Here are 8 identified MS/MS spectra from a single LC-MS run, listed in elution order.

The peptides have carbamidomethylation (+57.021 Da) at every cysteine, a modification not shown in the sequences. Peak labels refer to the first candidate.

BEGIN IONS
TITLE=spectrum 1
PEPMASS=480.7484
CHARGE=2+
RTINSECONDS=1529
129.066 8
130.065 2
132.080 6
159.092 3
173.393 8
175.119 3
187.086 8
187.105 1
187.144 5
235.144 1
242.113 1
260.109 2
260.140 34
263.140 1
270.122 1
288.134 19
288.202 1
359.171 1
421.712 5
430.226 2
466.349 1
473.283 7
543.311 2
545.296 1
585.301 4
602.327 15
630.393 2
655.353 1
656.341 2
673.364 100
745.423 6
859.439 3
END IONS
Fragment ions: 159.092 is Imm-W, 175.119 is y1, 260.140 is a2, 270.122 is b2-H2O, 288.134 is b2, 288.202 is y2, 359.171 is b3, 421.712 is y7-NH3(2+), 430.226 is y7(2+), 473.283 is y4, 585.301 is y5-NH3, 602.327 is y5, 655.353 is y6-H2O, 656.341 is y6-NH3, 673.364 is y6, 859.439 is y7
Proposed sequence: TWAENALR
Match probability: 99%
Precursor error: -0.2 ppm
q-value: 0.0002

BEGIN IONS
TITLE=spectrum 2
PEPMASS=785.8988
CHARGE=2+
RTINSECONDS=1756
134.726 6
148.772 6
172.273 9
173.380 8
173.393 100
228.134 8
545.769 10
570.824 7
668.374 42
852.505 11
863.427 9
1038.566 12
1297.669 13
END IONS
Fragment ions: 668.374 is y6, 852.505 is y8, 1038.566 is y10, 1297.669 is y13
Proposed sequence: ICTSAGEALPPEIGR
Match probability: 90%
Precursor error: +0.6 ppm
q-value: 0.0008

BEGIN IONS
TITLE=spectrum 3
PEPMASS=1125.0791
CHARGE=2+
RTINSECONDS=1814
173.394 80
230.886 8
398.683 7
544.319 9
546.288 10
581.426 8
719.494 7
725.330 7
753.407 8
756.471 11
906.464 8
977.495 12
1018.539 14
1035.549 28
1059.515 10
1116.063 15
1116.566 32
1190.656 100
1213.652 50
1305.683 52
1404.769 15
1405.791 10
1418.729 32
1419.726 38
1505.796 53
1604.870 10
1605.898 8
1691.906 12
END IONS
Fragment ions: 544.319 is y4, 753.407 is y13(2+), 756.471 is y6, 1018.539 is y19(2+), 1059.515 is b11, 1116.063 is p-H2O(2+), 1116.566 is p-NH3(2+), 1190.656 is y10, 1305.683 is y11, 1404.769 is y12, 1505.796 is y13, 1604.870 is y14, 1691.906 is y15
Proposed sequence: VNGESASVTVDPAHEIVQIQR
Match probability: 90%
Precursor error: -0.5 ppm
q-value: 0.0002

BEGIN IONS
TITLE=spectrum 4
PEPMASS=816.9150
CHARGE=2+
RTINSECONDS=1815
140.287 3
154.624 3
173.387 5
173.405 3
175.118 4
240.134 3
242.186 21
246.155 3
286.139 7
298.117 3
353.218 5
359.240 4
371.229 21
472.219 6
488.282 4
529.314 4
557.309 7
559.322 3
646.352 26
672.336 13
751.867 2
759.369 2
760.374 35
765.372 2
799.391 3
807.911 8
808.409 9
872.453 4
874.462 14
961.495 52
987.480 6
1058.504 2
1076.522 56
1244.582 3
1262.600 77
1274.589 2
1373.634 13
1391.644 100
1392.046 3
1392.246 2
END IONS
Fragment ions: 175.118 is y1, 242.186 is b2, 246.155 is y2, 353.218 is b3-H2O, 359.240 is y3, 371.229 is b3, 488.282 is y4, 529.314 is a4, 557.309 is b4, 559.322 is y5, 646.352 is y6, 672.336 is b5, 751.867 is y13-NH3(2+), 759.369 is b6, 760.374 is y13(2+), 807.911 is p-H2O(2+), 808.409 is p-NH3(2+), 872.453 is b7, 874.462 is y8, 961.495 is y9, 987.480 is b8, 1058.504 is y10-H2O, 1076.522 is y10, 1244.582 is y11-H2O, 1262.600 is y11, 1274.589 is b11, 1373.634 is y12-H2O, 1391.644 is y12
Proposed sequence: LKEWDSLDSAELAR
Match probability: 99%
Precursor error: -0.0 ppm
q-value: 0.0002

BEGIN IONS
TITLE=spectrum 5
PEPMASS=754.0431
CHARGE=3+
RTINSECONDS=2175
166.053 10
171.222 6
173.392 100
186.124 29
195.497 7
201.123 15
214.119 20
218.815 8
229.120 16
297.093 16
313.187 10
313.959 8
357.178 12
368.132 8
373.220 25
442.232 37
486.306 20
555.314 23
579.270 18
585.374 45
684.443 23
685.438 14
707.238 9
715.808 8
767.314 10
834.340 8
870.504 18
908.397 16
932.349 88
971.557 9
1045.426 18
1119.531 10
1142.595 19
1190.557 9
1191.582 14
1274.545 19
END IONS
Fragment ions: 201.123 is a2, 229.120 is b2, 357.178 is b4, 373.220 is y3, 486.306 is y4, 585.374 is y5, 684.443 is y6, 870.504 is y8, 971.557 is y9
Proposed sequence: DIAGINM(+15.99)LNDTDTGEVVIPTR
Match probability: 90%
Precursor error: +1.0 ppm
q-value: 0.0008

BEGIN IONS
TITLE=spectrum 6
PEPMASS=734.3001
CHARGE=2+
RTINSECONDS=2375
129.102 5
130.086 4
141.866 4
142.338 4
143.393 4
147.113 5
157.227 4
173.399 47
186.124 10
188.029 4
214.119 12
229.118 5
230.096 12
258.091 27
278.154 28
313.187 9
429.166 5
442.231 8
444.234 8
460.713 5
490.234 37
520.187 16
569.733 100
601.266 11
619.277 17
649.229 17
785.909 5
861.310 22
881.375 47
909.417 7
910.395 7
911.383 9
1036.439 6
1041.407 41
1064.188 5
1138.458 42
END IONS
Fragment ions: 129.102 is y1-H2O, 130.086 is y1-NH3, 147.113 is y1, 230.096 is int. PC-CO, 258.091 is int. PC, 278.154 is y2, 490.234 is y4, 520.187 is int. PCFD, 569.733 is y9(2+), 601.266 is y5-H2O, 619.277 is y5, 649.229 is int. PCFDE, 881.375 is y7, 1041.407 is y8, 1138.458 is y9
Proposed sequence: (-17.03)-QAFPCFDEPDMK
Match probability: 99%
Precursor error: +0.7 ppm
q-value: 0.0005

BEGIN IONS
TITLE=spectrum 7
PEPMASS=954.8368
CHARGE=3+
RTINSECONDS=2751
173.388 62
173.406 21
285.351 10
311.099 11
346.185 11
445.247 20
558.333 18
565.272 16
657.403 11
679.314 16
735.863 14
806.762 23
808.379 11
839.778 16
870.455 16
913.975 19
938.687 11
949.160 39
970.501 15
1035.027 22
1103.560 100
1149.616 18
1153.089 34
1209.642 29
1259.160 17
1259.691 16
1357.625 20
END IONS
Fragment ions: 346.185 is b3, 445.247 is b4, 558.333 is b5, 565.272 is y5, 657.403 is b6, 679.314 is y12(2+), 735.863 is y13(2+), 839.778 is y23(3+), 870.455 is y16(2+), 913.975 is y17(2+), 949.160 is p-NH3(3+), 970.501 is y18(2+), 1035.027 is y19(2+), 1103.560 is y20(2+), 1149.616 is b21(2+), 1153.089 is y21(2+), 1209.642 is y22(2+), 1259.160 is y23(2+), 1357.625 is y12
Proposed sequence: TMIVLVHELSGLVIGLNQHQDFGGER
Match probability: 90%
Precursor error: +1.0 ppm
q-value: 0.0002

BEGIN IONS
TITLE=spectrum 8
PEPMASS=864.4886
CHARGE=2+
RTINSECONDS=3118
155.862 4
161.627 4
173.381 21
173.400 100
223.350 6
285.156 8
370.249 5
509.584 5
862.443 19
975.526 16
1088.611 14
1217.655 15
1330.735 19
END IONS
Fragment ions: 285.156 is b3, 862.443 is y7, 975.526 is y8, 1088.611 is y9, 1217.655 is y10, 1330.735 is y11
Proposed sequence: IGNILELITTEGWLR
Match probability: 90%
Precursor error: +0.5 ppm
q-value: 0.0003

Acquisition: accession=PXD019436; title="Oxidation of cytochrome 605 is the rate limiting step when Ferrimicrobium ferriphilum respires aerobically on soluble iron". Species of origin: Ferrimicrobium acidiphilum DSM 19497. Recorded for this sample: run type: fraction series; strain: DSM 19497; material: cells; fraction: basic reverse phase fraction 07. Digestion enzyme: trypsin. For these measurements the instrument was Orbitrap Fusion and fragmentation was done by HCD.